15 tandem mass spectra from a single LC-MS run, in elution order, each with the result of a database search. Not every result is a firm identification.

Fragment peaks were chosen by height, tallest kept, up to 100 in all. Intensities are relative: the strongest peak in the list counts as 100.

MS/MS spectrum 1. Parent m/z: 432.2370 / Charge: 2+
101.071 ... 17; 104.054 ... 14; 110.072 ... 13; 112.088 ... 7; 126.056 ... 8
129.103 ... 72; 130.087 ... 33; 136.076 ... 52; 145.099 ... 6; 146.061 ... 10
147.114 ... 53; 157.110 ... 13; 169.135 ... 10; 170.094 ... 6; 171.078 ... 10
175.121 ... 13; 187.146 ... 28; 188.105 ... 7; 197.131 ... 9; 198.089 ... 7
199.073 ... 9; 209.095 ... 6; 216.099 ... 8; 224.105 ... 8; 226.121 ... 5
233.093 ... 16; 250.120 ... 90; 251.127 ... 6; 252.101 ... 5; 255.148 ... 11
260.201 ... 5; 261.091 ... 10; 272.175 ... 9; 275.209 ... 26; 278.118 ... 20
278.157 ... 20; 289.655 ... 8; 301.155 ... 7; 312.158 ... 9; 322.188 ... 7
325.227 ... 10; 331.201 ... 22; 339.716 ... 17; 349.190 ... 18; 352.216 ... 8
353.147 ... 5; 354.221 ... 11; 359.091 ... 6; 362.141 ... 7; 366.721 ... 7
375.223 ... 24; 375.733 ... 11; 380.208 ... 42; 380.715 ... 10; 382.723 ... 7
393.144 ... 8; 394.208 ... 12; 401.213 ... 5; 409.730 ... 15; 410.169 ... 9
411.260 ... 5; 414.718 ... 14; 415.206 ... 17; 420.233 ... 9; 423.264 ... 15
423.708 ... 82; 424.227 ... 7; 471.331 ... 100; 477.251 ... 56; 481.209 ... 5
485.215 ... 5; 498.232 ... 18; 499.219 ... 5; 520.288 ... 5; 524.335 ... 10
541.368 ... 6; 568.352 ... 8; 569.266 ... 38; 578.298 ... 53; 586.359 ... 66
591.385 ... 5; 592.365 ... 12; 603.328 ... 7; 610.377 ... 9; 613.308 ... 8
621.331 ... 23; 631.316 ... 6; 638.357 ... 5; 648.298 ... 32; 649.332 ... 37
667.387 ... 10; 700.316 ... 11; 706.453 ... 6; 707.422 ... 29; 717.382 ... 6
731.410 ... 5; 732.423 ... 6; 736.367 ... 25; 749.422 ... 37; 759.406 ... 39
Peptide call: NYDPVKK
Assignment confidence: leaning
Assigned peaks: 471.33 is y4; 250.12 is a2; 129.10 is y1-H2O; 586.36 is y5; 147.11 is y1; 136.08 is imm. Y; 749.42 is y6; 130.09 is y1-NH3; 275.21 is y2; 278.12 is b2; 261.09 is b2-NH3; 325.23 is internal PVK; 312.16 is internal DPV; 393.14 is b3; 568.35 is y5-H2O; 731.41 is y6-H2O

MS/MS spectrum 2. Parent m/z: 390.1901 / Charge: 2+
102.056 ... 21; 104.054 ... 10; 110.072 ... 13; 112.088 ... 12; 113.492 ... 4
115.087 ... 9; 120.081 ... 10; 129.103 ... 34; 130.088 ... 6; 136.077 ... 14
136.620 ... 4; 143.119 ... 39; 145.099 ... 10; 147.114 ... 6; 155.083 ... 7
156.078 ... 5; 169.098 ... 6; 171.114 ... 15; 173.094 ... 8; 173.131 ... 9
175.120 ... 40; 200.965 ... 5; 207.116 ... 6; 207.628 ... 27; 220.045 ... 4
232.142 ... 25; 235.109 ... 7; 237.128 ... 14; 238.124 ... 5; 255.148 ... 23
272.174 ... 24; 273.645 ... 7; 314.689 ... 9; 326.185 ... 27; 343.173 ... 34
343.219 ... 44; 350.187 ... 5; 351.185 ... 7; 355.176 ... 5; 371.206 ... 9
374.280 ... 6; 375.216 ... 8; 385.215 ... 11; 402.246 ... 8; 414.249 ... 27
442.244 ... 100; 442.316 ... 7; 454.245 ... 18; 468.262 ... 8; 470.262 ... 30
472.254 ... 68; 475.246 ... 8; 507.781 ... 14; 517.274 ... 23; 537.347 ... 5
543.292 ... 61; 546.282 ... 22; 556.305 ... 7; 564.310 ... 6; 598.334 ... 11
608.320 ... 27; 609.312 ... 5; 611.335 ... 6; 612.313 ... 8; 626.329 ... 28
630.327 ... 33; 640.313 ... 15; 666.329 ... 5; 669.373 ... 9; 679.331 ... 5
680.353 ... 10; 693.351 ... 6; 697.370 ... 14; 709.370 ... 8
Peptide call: no peptide assigned
A peptide near this m/z would explain some peaks: ARDVPSAEAPR [z=3] - 175.12 is y1; 343.17 is b3; 442.24 is b4; 472.25 is y4; 543.29 is y5; 626.33 is b6

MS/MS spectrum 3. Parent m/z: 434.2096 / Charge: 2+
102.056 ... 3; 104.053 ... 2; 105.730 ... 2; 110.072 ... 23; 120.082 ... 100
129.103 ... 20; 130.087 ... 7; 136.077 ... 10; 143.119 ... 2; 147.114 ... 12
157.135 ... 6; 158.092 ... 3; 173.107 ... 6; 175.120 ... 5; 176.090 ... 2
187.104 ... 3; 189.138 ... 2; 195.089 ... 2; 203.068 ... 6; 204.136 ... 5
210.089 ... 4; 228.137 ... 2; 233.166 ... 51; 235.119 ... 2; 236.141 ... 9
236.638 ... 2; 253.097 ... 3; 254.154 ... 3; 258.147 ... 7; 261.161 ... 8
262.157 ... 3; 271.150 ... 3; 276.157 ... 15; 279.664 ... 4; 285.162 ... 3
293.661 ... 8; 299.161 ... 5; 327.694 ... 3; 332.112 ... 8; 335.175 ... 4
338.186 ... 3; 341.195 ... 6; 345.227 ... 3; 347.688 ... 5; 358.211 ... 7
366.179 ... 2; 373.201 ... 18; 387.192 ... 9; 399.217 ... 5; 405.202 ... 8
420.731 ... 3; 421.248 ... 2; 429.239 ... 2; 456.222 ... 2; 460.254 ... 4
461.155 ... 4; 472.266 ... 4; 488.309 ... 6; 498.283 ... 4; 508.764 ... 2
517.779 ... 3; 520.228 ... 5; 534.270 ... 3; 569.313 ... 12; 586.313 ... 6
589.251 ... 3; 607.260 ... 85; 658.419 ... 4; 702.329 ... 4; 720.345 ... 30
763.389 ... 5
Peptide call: FLSDEEK
Assignment confidence: confident
Formula: C38H58N8O15; Precursor error: +2.9 ppm; Intensity explained: 61%; Bonds covered: 6 of 6
Assigned peaks: 120.08 is imm. F; 607.26 is y5; 233.17 is a2; 720.35 is y6; 129.10 is y1-H2O; 276.16 is y2; 147.11 is y1; 387.19 is y3-H2O; 261.16 is b2; 332.11 is internal SDE; 405.20 is y3; 258.15 is y2-H2O; 130.09 is y1-NH3; 203.07 is internal SD; 520.23 is y4; 702.33 is y6-H2O; 461.16 is internal SDEE; 589.25 is y5-H2O; 102.06 is imm. E

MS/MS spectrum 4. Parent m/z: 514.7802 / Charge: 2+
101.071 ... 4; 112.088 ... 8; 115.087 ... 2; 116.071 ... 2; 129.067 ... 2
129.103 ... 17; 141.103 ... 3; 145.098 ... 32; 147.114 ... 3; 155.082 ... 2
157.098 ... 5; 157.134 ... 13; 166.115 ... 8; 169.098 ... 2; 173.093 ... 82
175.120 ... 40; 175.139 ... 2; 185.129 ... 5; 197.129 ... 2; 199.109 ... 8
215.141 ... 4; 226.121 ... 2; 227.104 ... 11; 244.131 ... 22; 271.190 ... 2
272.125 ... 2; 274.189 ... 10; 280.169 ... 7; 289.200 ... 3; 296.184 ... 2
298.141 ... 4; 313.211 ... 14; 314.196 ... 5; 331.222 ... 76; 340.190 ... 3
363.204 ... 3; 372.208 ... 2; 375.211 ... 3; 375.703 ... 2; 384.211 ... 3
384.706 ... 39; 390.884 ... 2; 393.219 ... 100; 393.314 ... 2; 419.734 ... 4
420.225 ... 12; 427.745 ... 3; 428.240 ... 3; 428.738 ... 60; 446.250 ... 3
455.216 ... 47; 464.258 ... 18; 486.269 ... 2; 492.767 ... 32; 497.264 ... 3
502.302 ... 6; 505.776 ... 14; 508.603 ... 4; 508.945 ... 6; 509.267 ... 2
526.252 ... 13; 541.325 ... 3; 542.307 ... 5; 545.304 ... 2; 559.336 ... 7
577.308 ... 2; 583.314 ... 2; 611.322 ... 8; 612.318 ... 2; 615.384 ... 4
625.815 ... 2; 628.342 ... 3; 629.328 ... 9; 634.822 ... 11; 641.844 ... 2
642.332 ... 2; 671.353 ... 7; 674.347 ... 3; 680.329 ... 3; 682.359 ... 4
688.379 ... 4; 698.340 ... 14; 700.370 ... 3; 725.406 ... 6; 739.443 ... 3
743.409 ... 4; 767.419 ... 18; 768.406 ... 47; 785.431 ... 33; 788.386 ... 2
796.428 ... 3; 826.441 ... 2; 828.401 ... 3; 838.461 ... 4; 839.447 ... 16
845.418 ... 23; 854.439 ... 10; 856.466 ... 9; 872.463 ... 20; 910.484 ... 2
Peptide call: none found

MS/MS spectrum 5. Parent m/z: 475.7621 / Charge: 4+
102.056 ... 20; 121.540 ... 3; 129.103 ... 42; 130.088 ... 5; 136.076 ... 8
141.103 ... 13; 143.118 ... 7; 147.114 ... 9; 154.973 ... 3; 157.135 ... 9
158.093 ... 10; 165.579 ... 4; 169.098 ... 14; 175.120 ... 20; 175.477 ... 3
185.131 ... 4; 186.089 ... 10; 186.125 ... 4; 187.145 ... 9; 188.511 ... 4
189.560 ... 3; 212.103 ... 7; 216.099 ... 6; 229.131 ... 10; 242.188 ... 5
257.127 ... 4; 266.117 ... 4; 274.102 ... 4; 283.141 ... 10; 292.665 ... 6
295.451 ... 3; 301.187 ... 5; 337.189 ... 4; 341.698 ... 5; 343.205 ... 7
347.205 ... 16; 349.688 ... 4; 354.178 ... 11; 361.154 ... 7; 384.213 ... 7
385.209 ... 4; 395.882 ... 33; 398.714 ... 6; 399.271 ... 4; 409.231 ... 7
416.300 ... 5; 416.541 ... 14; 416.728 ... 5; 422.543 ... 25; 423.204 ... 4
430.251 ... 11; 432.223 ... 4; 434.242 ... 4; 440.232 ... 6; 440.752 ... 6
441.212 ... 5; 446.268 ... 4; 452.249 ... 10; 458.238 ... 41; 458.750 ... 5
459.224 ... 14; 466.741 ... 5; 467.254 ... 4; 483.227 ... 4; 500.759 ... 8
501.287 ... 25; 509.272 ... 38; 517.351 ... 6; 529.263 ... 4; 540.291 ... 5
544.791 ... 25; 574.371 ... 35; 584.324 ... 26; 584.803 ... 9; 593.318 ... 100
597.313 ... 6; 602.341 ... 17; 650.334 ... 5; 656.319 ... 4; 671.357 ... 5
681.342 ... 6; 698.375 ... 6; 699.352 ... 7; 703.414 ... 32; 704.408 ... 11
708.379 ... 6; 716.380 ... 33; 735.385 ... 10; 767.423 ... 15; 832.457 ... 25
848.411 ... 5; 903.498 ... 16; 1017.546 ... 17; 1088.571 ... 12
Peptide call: unidentified
A peptide near this m/z would explain some peaks: KLMGATNPANAEEGTIRK [z=4] - 147.11 is y1; 242.19 is b2; 416.30 is y3; 430.25 is b4; 501.29 is b5; 574.37 is y5; 703.41 is y6; 716.38 is b7; 832.46 is y7; 1088.57 is y10

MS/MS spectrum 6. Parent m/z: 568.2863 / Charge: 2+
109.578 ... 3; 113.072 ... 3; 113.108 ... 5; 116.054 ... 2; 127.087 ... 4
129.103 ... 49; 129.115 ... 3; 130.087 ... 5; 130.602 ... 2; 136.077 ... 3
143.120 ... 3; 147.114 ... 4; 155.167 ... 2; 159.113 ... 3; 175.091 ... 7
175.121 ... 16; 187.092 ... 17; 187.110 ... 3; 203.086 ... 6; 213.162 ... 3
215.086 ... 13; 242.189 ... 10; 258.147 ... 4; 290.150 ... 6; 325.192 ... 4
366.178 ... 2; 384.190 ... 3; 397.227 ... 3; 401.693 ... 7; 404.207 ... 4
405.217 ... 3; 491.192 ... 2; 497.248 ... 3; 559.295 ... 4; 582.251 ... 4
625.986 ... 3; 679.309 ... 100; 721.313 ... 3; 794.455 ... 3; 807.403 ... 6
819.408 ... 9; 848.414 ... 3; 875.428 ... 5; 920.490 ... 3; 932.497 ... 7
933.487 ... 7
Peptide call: not identified

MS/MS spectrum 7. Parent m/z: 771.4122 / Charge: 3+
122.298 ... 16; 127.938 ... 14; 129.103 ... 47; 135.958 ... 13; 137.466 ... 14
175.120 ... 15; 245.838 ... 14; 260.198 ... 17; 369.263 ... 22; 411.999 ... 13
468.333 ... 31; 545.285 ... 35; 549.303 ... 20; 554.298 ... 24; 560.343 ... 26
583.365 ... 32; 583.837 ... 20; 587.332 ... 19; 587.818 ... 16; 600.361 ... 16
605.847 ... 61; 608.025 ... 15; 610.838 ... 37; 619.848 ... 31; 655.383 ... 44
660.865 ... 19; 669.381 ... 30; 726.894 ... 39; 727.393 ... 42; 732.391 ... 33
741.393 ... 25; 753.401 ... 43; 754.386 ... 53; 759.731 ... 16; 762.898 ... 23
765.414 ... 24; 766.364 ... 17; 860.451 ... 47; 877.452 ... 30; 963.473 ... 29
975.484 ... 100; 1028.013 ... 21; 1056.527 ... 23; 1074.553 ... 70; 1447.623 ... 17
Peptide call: not identified

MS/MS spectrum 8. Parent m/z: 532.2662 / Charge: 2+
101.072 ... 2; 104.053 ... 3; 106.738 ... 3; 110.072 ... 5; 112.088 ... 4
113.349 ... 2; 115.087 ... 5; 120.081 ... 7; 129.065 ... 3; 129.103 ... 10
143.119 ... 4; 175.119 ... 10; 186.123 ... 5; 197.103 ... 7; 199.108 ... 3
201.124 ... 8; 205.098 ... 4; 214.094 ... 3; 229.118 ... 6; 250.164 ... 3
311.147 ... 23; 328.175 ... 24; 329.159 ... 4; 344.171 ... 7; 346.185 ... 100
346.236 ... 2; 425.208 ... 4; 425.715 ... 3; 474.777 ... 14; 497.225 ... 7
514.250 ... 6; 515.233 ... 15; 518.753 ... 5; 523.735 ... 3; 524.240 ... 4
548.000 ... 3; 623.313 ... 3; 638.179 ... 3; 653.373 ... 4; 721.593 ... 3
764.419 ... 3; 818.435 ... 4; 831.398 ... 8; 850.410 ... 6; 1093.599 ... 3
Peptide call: no confident match

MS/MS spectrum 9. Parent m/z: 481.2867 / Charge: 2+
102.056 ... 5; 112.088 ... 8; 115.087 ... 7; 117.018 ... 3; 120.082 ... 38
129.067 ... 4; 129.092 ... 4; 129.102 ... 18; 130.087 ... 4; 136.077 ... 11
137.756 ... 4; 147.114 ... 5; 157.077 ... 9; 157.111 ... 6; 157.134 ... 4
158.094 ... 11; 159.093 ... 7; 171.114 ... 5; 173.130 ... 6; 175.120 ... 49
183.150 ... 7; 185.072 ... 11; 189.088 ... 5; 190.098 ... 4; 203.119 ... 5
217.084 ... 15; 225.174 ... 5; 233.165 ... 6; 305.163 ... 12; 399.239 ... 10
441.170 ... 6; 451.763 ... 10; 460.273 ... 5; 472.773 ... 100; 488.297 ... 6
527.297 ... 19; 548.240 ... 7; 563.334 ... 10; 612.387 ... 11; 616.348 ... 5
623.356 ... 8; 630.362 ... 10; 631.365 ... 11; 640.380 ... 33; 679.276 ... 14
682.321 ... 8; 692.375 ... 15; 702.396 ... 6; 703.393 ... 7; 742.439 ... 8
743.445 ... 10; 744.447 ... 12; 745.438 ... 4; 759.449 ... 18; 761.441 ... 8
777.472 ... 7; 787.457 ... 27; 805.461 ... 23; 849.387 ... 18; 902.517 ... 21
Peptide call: RLEQLFR
Assignment confidence: fairly confident
Formula: C43H72N14O11; Precursor error: +8.7 ppm; Intensity explained: 52%; Bonds covered: 6 of 6
Assigned peaks: 472.77 is precursor-NH3 2+; 175.12 is y1; 120.08 is imm. F; 640.38 is b5; 787.46 is b6; 805.46 is y6; 527.30 is b4; 692.38 is y5; 305.16 is y2-NH3; 158.09 is y1-NH3; 612.39 is a5; 563.33 is y4; 399.24 is b3; 112.09 is imm. R-NH3; 623.36 is b5-NH3; 157.11 is y1-H2O; 102.06 is imm. E

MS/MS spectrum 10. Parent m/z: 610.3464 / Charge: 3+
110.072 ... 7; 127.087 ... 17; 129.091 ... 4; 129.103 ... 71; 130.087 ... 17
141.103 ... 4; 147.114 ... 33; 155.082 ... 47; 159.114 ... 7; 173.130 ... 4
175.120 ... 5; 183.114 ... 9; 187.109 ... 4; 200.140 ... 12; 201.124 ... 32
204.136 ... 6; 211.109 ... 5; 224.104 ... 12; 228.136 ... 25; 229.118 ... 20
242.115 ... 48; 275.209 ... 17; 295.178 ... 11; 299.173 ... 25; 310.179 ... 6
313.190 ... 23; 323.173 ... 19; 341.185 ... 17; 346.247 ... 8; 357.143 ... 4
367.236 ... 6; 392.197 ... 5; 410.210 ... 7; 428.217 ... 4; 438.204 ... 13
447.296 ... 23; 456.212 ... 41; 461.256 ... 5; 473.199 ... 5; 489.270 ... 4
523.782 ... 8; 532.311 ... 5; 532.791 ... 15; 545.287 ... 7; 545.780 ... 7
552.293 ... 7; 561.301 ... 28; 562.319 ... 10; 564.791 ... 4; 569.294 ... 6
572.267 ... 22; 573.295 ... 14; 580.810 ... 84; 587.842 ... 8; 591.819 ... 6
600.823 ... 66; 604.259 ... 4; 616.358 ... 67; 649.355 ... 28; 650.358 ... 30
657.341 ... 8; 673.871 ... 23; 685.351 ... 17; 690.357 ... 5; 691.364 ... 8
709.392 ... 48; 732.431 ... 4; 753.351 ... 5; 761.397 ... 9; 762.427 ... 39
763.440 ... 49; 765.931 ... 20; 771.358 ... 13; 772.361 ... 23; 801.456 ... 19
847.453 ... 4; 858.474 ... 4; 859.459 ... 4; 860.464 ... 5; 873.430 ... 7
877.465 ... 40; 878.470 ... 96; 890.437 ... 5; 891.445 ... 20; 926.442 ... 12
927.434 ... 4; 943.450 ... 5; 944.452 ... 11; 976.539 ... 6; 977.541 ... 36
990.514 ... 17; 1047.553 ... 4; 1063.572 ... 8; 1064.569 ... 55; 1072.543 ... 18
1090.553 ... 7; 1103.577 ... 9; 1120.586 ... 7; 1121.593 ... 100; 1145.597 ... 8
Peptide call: LNALADGPASPIAAVHRR
Assignment confidence: confident
Formula: C79H133N27O23; Precursor error: +5.8 ppm; Intensity explained: 15%; Bonds covered: 8 of 17
Assigned peaks: 616.36 is y12 2+; 709.39 is y14 2+; 228.14 is b2; 299.17 is b3; 673.87 is y13 2+; 765.93 is y15 2+; 801.46 is y16 2+; 200.14 is a2; 1103.58 is b12-NH3; 587.84 is y11 2+; 110.07 is imm. H; 211.11 is b2-NH3; 175.12 is y1; 858.47 is y17 2+
Probable co-eluting peptide: EVVEATQAWGK [z=2] - 147.11 is y1; 204.14 is y2; 229.12 is b2; 461.26 is y4; 690.36 is y6; 761.40 is y7; 890.44 is y8

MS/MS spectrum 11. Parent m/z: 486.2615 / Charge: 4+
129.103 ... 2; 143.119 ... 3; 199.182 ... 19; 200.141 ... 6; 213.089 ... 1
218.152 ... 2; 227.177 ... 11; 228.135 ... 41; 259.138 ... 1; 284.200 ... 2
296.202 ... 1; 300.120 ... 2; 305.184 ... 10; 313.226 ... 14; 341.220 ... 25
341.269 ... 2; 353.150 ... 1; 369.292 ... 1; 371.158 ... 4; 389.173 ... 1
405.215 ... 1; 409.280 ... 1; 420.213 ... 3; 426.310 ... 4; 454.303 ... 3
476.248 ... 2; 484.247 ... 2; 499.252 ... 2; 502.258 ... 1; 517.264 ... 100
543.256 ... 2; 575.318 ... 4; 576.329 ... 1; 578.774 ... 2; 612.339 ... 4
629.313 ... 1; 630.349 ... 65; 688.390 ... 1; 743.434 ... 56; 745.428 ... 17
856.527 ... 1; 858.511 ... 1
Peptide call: TAAFYERFVNLISPEGK
Assignment confidence: leaning
Assigned peaks: 517.26 is y5; 630.35 is y6; 743.43 is y7; 199.18 is internal LI-CO; 227.18 is internal LI; 612.34 is y6-H2O; 371.16 is internal SPEG; 420.21 is b7 2+; 499.25 is y5-H2O; 129.10 is y1-H2O; 259.14 is y5 2+
Probable co-eluting peptide: GGIIIPDSAK [z=2] - 218.15 is y2; 228.14 is b3; 305.18 is y3; 341.22 is b4; 454.30 is b5

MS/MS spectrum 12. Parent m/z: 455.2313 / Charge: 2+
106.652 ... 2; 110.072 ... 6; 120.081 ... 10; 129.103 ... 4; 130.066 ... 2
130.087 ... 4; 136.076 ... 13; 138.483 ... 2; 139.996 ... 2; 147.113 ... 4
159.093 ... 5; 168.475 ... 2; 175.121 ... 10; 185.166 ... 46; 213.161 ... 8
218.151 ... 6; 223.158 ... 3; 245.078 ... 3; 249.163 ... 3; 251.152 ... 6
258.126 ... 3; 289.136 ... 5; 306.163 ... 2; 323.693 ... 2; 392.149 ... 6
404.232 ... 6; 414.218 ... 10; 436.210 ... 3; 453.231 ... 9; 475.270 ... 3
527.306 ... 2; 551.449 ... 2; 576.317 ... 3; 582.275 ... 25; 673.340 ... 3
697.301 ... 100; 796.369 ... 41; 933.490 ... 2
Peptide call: no peptide assigned

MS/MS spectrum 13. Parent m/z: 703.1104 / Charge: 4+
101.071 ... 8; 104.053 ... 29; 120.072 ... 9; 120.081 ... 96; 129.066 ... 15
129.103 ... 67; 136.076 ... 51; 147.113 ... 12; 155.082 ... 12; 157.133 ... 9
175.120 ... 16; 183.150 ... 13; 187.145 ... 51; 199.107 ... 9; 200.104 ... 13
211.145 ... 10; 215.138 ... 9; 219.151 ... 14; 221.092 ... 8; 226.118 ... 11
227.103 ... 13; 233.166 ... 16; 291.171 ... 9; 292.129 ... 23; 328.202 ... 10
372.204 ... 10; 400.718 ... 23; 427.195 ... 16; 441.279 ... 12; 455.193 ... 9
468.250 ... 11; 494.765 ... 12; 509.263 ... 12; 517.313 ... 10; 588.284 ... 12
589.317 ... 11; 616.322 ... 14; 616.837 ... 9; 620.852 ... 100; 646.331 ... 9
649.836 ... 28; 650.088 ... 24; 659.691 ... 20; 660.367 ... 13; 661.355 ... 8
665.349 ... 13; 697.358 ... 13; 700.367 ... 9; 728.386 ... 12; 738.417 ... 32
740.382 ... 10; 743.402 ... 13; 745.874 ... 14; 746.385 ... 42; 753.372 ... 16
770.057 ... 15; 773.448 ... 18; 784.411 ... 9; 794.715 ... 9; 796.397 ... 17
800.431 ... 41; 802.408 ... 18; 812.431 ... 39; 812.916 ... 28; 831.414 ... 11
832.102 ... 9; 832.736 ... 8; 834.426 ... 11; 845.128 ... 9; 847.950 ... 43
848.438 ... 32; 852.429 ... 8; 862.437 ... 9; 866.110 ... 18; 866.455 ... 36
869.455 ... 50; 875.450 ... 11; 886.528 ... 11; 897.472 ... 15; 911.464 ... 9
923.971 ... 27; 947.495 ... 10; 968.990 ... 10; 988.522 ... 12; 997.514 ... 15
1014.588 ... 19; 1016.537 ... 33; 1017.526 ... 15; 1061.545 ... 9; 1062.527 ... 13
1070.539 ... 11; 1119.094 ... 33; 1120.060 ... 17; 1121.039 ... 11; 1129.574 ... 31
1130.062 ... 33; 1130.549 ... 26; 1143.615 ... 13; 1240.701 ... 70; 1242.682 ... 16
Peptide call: AGATSNAPGFDTFKAVVNGGFGPEDVKR
Assignment confidence: fairly confident
Formula: C124H189N35O40; Precursor error: +10.4 ppm; Intensity explained: 17%; Bonds covered: 12 of 27
Assigned peaks: 120.08 is imm. F; 746.39 is y21 3+; 800.43 is y7; 400.72 is y7 2+; 175.12 is y1; 129.07 is b2; 770.06 is y22 3+; 743.40 is y6; 200.10 is b3; 588.28 is y11 2+; 1070.54 is y20 2+; 372.20 is y6 2+; 947.50 is y8; 517.31 is y4; 1061.55 is y10; 101.07 is a2
Probable co-eluting peptide: LKGAAPEAMFVAGYYPEGALIADQAKK [z=4] - 147.11 is y1; 660.37 is y6; 738.42 is b8; 869.46 is b9; 1240.70 is y12

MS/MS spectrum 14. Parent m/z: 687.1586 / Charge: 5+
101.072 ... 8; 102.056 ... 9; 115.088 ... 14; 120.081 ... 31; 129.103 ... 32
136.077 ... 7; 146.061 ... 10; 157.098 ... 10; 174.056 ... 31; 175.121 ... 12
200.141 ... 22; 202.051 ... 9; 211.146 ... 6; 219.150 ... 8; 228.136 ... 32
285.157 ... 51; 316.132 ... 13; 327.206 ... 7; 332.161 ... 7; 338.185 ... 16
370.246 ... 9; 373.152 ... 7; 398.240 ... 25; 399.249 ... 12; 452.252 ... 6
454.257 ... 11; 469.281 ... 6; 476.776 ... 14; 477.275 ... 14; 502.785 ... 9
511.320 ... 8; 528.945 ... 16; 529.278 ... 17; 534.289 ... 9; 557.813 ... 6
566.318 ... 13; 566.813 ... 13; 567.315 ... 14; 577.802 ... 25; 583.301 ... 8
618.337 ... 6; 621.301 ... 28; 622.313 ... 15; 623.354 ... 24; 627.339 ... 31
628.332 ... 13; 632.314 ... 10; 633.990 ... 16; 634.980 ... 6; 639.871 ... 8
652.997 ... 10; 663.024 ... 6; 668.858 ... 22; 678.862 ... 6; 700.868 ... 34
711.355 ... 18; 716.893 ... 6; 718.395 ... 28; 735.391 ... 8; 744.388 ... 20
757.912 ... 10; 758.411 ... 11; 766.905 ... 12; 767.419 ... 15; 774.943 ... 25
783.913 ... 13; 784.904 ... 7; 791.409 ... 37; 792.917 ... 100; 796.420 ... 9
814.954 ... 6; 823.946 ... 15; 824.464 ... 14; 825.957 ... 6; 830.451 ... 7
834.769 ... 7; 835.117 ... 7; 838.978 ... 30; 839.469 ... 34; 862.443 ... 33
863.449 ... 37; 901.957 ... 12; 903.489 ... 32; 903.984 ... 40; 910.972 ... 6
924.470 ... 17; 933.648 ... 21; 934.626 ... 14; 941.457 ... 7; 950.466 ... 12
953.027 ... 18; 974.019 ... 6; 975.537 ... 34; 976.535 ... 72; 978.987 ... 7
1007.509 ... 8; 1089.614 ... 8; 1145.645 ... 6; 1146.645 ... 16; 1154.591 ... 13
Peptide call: unassigned
A peptide near this m/z would explain some peaks: NLGIIAGLPADYR [z=2] - 175.12 is y1; 228.14 is b2; 285.16 is b3; 338.19 is y2; 398.24 is b4; 511.32 is b5; 621.30 is y5; 791.41 is y7; 862.44 is y8

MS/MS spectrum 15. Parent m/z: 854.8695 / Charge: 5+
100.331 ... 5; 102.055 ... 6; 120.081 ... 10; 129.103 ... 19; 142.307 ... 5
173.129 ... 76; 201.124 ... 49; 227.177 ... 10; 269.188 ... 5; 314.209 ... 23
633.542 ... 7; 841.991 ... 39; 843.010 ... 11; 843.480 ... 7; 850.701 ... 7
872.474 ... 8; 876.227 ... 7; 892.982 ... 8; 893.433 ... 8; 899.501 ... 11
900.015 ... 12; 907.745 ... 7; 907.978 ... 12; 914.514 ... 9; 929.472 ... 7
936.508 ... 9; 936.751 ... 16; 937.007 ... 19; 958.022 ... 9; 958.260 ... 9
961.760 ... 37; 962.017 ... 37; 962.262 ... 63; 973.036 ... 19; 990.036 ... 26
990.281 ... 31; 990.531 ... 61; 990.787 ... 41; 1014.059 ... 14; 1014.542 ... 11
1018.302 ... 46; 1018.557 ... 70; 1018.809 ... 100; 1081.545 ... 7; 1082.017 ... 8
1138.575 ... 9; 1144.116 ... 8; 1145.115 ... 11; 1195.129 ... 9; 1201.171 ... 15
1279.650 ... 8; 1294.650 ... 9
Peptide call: TVLLTDEGVARMEDVLKIDNLFDPANITLQHHVLQALK
Assignment confidence: tentative
Assigned peaks: 173.13 is a2; 201.12 is b2; 841.99 is y15 2+; 314.21 is b3; 973.04 is y17 2+; 129.10 is y1-H2O; 899.50 is y16 2+; 120.08 is imm. F; 1294.65 is b23 2+; 1144.12 is y20 2+; 843.48 is y22 3+; 102.06 is imm. E

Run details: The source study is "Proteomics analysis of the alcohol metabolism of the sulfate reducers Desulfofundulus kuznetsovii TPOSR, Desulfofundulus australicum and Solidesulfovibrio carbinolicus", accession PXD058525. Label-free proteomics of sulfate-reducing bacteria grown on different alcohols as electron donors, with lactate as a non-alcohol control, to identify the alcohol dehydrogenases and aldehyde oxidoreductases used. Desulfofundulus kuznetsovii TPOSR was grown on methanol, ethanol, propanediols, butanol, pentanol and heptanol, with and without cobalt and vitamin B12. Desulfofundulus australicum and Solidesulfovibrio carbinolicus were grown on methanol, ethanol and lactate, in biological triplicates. The sample: material: cells; genotype: wild type; treatment: electron donor: ethanol; dose: 20 mM; medium: sulfate basal medium with cobalt and vitamin B12; time: mid-exponential phase. Proteins were subjected to digestion with trypsin. The spectra come from Orbitrap Exploris 480, and fragmentation was by HCD.